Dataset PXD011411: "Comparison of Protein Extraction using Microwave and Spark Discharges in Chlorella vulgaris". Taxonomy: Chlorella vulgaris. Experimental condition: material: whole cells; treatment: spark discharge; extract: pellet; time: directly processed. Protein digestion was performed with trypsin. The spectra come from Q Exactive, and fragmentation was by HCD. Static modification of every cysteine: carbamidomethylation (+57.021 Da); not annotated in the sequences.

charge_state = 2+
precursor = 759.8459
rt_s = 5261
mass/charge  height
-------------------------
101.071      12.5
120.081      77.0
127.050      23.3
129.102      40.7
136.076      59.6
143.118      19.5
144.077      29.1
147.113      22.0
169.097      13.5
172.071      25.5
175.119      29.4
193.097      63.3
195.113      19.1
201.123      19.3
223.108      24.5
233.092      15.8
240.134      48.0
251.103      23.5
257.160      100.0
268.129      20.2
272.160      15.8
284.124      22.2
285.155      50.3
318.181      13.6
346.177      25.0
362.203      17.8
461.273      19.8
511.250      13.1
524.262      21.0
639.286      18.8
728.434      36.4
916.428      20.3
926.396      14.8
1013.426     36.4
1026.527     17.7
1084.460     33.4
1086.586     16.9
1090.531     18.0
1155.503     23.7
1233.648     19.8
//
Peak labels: 136.076 = immonium Y | 175.119 = y1 | 223.108 = a2 | 233.092 = b2-H2O | 251.103 = b2 | 272.160 = int SLA | 346.177 = b3-H2O | 524.262 = y3 | 639.286 = y4 | 926.396 = y7 | 1013.426 = y8 | 1084.460 = y9 | 1155.503 = y10
Proposed sequence: YSLAASTADDWYR
Estimated confidence: 99%
Modified residues: none
Mass error: -0.9 ppm
Explained intensity: 30%
Bond coverage: 8 of 12
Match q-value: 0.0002
From protein: Membrane-associated 30 kDa chloroplastic (D9Q98_001461, A0A9D4U1Y9)
Position in protein: 116-128
Taxon: Chlorella vulgaris